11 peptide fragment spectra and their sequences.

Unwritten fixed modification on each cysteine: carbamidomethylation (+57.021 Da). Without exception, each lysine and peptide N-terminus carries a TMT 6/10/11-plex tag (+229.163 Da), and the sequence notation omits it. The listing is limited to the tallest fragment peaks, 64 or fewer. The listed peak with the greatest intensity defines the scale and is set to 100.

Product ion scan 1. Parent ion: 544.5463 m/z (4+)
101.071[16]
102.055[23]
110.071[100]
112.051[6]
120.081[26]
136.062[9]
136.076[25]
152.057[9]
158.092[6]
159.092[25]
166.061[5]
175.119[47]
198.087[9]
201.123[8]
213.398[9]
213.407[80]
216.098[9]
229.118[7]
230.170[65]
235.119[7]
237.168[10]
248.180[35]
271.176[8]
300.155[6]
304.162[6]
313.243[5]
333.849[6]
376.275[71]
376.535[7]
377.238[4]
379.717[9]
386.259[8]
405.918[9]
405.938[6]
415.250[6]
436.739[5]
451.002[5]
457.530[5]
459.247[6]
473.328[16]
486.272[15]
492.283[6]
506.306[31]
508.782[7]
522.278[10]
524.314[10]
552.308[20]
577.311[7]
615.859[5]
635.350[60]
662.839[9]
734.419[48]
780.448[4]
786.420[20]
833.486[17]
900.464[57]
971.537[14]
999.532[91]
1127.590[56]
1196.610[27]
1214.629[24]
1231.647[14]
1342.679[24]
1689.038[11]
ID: ANHPHNVQSQVVEAFIR (99%)
Mods: only the fixed ones | Molecular formula: C93[13C]4H152N29[15N]O27 | Explained intensity: 66% | Species: Homo sapiens | Observed mass: 2174.156 Da | Order taken from the database: A1-N2, P4-H5, A14-I16
Marked peaks: {"immonium Q": 101.071, "immonium E": 102.055, "immonium H": 110.071, "immonium F": 120.081, "y1-NH3": 158.092, "y1": 175.119, "internal QS-H2O": 198.087, "internal VE-CO": 201.123, "internal QS": 216.098, "internal VE": 229.118, "intact tag": 230.170, "internal HP": 235.119, "y2-NH3": 271.176, "internal VEA": 300.155, "b7^3": 333.849, "b8^3": 376.535, "b2": 415.250, "y4": 506.306, "a3": 524.314, "b3": 552.308, "y5": 635.350, "b10-H2O^2": 662.839, "y6": 734.419, "b5": 786.420, "y7": 833.486, "b6": 900.464, "a7": 971.537, "b7": 999.532, "b8": 1127.590, "b9-H2O": 1196.610, "b9": 1214.629, "b10": 1342.679}

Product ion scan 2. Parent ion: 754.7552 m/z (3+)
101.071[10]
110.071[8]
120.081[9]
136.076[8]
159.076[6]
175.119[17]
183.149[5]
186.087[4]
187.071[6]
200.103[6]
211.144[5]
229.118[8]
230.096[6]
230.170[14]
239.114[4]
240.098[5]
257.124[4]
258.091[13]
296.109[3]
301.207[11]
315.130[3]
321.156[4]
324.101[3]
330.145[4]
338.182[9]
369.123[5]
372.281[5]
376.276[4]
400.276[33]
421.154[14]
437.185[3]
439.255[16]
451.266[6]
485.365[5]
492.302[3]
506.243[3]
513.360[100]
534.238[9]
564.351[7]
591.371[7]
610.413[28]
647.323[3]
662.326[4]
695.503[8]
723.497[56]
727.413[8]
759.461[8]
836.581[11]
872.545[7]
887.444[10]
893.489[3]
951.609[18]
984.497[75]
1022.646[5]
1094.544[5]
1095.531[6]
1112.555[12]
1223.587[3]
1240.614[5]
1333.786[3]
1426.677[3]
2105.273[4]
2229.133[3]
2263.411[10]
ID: AVLPLLDAQQPCYLLYR (99%)
Mods: only the fixed ones | Molecular formula: C102[13C]4H169N24[15N]O27S | Explained intensity: 85% | Species: Homo sapiens | Observed mass: 2261.244 Da | Order taken from the database: none
Marked peaks: {"immonium Q": 101.071, "immonium Y": 136.076, "internal DA-CO": 159.076, "y1": 175.119, "internal LP-CO": 183.149, "internal DA": 187.071, "internal AQ": 200.103, "internal LP": 211.144, "internal LD": 229.118, "internal PC-CO": 230.096, "intact tag": 230.170, "internal QQ": 257.124, "internal PC": 258.091, "internal CY-CO": 296.109, "b1": 301.207, "internal DAQ": 315.130, "y2-NH3": 321.156, "internal CY": 324.101, "y2": 338.182, "a2": 372.281, "b2": 400.276, "internal PCY": 421.154, "internal CYL": 437.185, "internal PLLD": 439.255, "y3": 451.266, "a3": 485.365, "b3": 513.360, "internal PCYL": 534.238, "y4": 564.351, "b4": 610.413, "internal PCYLL": 647.323, "a5": 695.503, "b5": 723.497, "y5": 727.413, "b6": 836.581, "y6": 887.444, "b7": 951.609, "y7": 984.497, "b8": 1022.646, "y8-NH3": 1095.531, "y8": 1112.555, "y9-NH3": 1223.587, "y9": 1240.614, "y11": 1426.677}

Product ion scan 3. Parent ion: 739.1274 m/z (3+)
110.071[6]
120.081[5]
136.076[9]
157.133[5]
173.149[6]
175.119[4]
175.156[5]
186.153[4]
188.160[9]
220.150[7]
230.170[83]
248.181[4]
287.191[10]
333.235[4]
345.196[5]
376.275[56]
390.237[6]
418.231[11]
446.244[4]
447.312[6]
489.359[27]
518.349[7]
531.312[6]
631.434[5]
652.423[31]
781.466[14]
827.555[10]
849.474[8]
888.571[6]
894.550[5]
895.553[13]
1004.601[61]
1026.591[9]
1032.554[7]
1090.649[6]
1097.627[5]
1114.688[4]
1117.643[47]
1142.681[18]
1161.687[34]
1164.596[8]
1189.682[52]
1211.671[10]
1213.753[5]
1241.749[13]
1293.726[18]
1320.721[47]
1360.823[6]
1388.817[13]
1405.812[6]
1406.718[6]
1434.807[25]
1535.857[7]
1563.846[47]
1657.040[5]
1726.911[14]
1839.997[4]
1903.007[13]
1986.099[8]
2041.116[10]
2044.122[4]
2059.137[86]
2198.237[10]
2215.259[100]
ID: DTLPKEVFPVLAAK (90%)
Mods: only the fixed ones | Molecular formula: C96[13C]12H178N19[15N]3O26 | Explained intensity: 23% | Species: Homo sapiens | Observed mass: 2214.360 Da | Order taken from the database: P4-E6, P9-V10
Marked peaks: {"immonium F": 120.081, "intact tag": 230.170, "b1": 345.196, "y1": 376.275, "b2": 446.244, "y2": 447.312, "y3": 518.349, "y4": 631.434, "y6": 827.555, "a6": 1114.688, "b6": 1142.681, "a7": 1213.753, "b7": 1241.749, "a8": 1360.823, "b8": 1388.817, "y11": 1657.040}

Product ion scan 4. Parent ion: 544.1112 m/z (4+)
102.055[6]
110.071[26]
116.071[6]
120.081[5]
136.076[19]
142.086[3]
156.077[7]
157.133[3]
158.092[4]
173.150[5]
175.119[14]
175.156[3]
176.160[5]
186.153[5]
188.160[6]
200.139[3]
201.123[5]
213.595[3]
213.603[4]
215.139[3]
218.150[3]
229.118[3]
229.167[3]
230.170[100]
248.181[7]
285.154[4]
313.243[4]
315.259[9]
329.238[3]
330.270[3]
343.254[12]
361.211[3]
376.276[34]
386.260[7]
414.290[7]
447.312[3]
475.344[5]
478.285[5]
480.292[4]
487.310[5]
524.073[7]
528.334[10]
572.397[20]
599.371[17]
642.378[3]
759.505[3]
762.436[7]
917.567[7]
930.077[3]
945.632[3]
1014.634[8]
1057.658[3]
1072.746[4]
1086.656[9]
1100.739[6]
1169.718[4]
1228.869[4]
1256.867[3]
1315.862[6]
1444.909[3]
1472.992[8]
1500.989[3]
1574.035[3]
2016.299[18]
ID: LAQKKPFTPVK (99%)
Mods: only the fixed ones | Molecular formula: C92[13C]16H181N19[15N]4O22 | Explained intensity: 42% | Species: Homo sapiens | Observed mass: 2172.416 Da | Order taken from the database: Q3-K5, P6-F7
Marked peaks: {"immonium F": 120.081, "intact tag": 230.170, "a1": 315.259, "b1": 343.254, "y1": 376.276, "b2": 414.290, "y2": 475.344, "y3": 572.397, "y6": 917.567, "a5": 1228.869, "b5": 1256.867, "a7": 1472.992, "b7": 1500.989}

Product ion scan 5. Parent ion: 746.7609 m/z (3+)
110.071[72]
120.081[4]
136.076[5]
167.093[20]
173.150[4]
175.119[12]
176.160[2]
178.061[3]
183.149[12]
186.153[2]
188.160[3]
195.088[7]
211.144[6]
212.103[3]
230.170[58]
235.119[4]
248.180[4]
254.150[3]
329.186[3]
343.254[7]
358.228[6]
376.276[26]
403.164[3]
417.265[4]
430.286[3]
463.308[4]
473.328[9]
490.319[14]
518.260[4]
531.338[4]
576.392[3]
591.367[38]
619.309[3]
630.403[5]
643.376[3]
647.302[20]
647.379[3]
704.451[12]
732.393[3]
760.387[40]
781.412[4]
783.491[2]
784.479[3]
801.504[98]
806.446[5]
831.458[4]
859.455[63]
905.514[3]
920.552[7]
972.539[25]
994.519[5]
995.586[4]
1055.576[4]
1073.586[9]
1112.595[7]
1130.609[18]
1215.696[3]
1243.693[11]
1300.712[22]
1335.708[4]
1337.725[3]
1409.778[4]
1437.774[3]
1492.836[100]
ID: QCELVITGIGHPITNK (99%)
Mods: only the fixed ones | Molecular formula: C93[13C]8H170N24[15N]2O28S | Explained intensity: 75% | Species: Homo sapiens | Observed mass: 2237.261 Da | Order taken from the database: none
Marked peaks: {"immonium H": 110.071, "internal GH-CO": 167.093, "internal PI-CO": 183.149, "internal GH": 195.088, "internal PI": 211.144, "intact tag": 230.170, "internal HP": 235.119, "b1": 358.228, "y1": 376.276, "internal CEL": 403.164, "y2": 490.319, "b2": 518.260, "y3": 591.367, "a3": 619.309, "b3": 647.302, "y4": 704.451, "a4": 732.393, "b4": 760.387, "y5-H2O": 783.491, "y5-NH3": 784.479, "y5": 801.504, "a5": 831.458, "b5": 859.455, "y6-H2O": 920.552, "b6": 972.539, "y7": 995.586, "b7-H2O": 1055.576, "b7": 1073.586, "b8-H2O": 1112.595, "b8": 1130.609, "a9": 1215.696, "b9": 1243.693, "b10": 1300.712, "a11": 1409.778, "b11": 1437.774}

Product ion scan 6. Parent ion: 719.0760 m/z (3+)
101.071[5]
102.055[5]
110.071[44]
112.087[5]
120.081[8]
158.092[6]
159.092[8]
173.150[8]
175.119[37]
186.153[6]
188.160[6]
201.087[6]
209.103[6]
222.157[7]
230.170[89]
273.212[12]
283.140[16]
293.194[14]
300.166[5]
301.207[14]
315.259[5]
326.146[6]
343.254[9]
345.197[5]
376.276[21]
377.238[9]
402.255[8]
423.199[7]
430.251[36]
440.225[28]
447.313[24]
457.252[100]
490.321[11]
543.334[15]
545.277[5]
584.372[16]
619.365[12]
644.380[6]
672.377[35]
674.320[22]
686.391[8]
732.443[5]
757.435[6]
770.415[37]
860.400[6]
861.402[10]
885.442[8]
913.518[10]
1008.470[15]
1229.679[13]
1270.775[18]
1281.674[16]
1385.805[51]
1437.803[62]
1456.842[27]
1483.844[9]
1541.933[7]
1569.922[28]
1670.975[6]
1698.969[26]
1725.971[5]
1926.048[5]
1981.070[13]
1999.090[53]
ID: AELEIQKDALEPGQR (99%)
Mods: only the fixed ones | Molecular formula: C88[13C]8H161N23[15N]2O30 | Explained intensity: 57% | Species: Homo sapiens | Observed mass: 2154.206 Da | Order taken from the database: I5-Q6, P12-Q14
Marked peaks: {"immonium Q": 101.071, "immonium E": 102.055, "immonium R-NH3": 112.087, "y1-NH3": 158.092, "y1": 175.119, "intact tag": 230.170, "a1": 273.212, "internal PGQ": 283.140, "b1": 301.207, "a2": 402.255, "b2": 430.251, "y4-NH3": 440.225, "y4": 457.252, "b3": 543.334, "a4": 644.380, "b4": 672.377, "y7": 770.415, "y8": 885.442, "b6": 913.518, "b7": 1270.775, "b8": 1385.805, "b9": 1456.842, "y11": 1483.844, "a10": 1541.933, "b10": 1569.922, "a11": 1670.975, "b11": 1698.969, "y13": 1725.971}

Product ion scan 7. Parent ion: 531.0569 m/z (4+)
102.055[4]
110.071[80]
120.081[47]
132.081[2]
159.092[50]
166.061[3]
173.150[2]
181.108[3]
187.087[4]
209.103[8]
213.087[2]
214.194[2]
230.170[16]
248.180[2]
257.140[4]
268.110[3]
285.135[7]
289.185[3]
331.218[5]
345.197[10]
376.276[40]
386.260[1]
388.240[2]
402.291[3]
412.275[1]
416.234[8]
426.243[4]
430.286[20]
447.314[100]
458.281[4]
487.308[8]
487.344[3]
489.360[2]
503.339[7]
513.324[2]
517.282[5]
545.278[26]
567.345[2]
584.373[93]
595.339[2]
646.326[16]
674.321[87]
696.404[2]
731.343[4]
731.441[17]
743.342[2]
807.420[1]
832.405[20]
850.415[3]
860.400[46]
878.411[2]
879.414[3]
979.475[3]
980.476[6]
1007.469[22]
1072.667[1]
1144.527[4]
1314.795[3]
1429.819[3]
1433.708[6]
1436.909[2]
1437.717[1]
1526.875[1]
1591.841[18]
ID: DLHPDLEGQLKELR (90%)
Mods: only the fixed ones | Molecular formula: C88[13C]8H159N23[15N]2O28 | Explained intensity: 17% | Species: Homo sapiens | Observed mass: 2120.198 Da | Order taken from the database: L6-E7, G8-R14
Marked peaks: {"immonium E": 102.055, "immonium H": 110.071, "intact tag": 230.170, "b1": 345.197, "a2": 430.286, "b2": 458.281, "a3": 567.345, "b3": 595.339, "b5": 807.420, "y7": 1072.667, "y9": 1314.795, "y10": 1429.819, "y11": 1526.875}

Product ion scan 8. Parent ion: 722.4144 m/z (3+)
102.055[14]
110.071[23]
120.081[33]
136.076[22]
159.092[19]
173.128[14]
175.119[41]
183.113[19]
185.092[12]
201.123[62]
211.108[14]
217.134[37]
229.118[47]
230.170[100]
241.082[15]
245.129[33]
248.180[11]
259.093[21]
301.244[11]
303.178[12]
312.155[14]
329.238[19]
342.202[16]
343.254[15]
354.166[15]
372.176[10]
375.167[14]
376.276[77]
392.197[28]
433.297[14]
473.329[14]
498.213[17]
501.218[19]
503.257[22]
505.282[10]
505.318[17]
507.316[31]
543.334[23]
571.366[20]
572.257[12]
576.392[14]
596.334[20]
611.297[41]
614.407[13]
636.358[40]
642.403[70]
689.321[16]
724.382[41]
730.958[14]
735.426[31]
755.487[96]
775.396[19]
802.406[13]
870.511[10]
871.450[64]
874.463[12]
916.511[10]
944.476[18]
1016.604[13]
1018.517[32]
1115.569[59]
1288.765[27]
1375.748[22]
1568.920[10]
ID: LVEALPYNTSLVEMK (99%)
Mods: only the fixed ones | Molecular formula: C93[13C]8H167N19[15N]2O28S | Explained intensity: 33% | Species: Homo sapiens | Observed mass: 2164.221 Da | Order taken from the database: V2-E3, P6-L11
Marked peaks: {"immonium E": 102.055, "immonium Y": 136.076, "intact tag": 230.170, "internal LVE": 342.202, "b1": 343.254, "internal PYN": 375.167, "y1": 376.276, "y2": 507.316, "b3": 571.366, "a4": 614.407, "y3": 636.358, "b4": 642.403, "y4": 735.426, "b5": 755.487}

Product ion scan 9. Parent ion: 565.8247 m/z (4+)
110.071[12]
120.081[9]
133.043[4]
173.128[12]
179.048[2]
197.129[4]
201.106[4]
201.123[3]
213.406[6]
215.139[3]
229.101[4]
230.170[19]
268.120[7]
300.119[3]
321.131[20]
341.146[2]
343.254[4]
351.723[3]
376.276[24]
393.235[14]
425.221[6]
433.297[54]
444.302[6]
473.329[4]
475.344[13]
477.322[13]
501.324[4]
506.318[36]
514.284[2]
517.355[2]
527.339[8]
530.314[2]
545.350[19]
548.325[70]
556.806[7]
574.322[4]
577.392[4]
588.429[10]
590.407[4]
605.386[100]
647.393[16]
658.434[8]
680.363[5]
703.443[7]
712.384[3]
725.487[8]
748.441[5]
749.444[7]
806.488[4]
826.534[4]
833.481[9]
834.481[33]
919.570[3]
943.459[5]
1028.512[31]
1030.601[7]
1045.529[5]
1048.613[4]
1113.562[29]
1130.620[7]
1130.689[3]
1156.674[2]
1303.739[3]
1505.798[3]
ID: LTTLPSDFCGLTHLVK (99%)
Mods: only the fixed ones | Molecular formula: C97[13C]8H172N22[15N]2O28S | Explained intensity: 22% | Species: Homo sapiens | Observed mass: 2259.270 Da | Order taken from the database: S6-D7, C9-L11
Marked peaks: {"immonium H": 110.071, "immonium F": 120.081, "immonium C(cam)": 133.043, "intact tag": 230.170, "b1": 343.254, "y1": 376.276, "b2": 444.302, "y2": 475.344, "a3": 517.355, "b3-H2O": 527.339, "b3": 545.350, "y3": 588.429, "b4": 658.434, "y4": 725.487, "y5": 826.534, "y8": 1156.674, "y9": 1303.739, "y11": 1505.798}

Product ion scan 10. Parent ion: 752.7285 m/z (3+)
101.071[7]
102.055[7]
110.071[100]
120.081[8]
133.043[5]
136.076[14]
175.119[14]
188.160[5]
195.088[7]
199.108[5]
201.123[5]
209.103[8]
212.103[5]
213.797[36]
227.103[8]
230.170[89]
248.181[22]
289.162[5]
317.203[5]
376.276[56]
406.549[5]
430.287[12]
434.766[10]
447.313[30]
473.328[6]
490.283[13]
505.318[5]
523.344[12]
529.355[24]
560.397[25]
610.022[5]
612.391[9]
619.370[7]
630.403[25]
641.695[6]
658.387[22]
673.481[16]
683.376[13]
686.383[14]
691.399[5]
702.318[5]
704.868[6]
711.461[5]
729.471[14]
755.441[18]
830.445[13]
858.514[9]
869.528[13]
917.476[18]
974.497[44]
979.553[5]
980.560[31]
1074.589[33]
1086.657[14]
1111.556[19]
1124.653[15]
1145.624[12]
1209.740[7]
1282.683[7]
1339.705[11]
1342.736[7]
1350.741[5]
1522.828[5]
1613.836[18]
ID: SLVTVETDAHGSFCFK (99%)
Mods: only the fixed ones | Molecular formula: C95[13C]8H160N22[15N]2O30S | Explained intensity: 57% | Observed mass: 2255.164 Da | Order taken from the database: T7-D8
Marked peaks: {"immonium E": 102.055, "immonium H": 110.071, "immonium F": 120.081, "immonium C(cam)": 133.043, "internal HG": 195.088, "internal VT": 201.123, "internal AH": 209.103, "intact tag": 230.170, "b1": 317.203, "y1": 376.276, "b2": 430.287, "y2": 523.344, "b3": 529.355, "b4-H2O": 612.391, "b4": 630.403, "y3": 683.376, "b12-H2O^2": 704.868, "b5-H2O": 711.461, "b5": 729.471, "y4": 830.445, "b6": 858.514, "y5": 917.476, "y6": 974.497, "b8": 1074.589, "y7": 1111.556, "b9": 1145.624, "b10": 1282.683, "b11": 1339.705}

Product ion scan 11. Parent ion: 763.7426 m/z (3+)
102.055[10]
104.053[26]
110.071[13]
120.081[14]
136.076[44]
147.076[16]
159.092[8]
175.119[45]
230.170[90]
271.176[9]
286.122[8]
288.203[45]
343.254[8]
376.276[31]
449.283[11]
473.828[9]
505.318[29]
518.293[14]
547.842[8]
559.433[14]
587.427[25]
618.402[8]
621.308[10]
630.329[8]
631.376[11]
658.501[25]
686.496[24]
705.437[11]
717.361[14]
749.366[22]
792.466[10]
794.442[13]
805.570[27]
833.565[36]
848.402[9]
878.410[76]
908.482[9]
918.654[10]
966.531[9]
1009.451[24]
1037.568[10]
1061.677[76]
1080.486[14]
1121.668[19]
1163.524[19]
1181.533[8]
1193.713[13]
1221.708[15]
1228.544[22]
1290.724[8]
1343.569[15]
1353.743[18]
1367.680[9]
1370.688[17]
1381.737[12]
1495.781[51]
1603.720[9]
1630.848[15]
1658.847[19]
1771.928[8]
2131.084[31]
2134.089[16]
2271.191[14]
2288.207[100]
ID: KVFLDCCNYITELR (99%)
Mods: only the fixed ones | Molecular formula: C96[13C]8H167N23[15N]2O28S2 | Explained intensity: 54% | Species: Homo sapiens | Observed mass: 2288.206 Da | Order taken from the database: T11-E12
Marked peaks: {"immonium E": 102.055, "immonium F": 120.081, "immonium Y": 136.076, "y1": 175.119, "intact tag": 230.170, "y2-NH3": 271.176, "y2": 288.203, "b4^2": 473.828, "y4": 518.293, "a1": 559.433, "b1": 587.427, "y5": 631.376, "a2": 658.501, "b2": 686.496, "y6": 794.442, "a3": 805.570, "b3": 833.565, "y7": 908.482, "b5": 1061.677, "a6": 1193.713, "b6": 1221.708, "y9": 1228.544, "y10": 1343.569, "a7": 1353.743, "b7": 1381.737, "b8": 1495.781, "y12": 1603.720, "a9": 1630.848, "b9": 1658.847, "b10": 1771.928}

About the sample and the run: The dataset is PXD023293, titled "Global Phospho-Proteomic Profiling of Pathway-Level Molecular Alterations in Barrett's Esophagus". Organism: Homo sapiens. Protease: trypsin. Acquisition was done on Q Exactive HF-X. Fragment m/z values are singly charged equivalents where a charge could be assigned, and as recorded otherwise.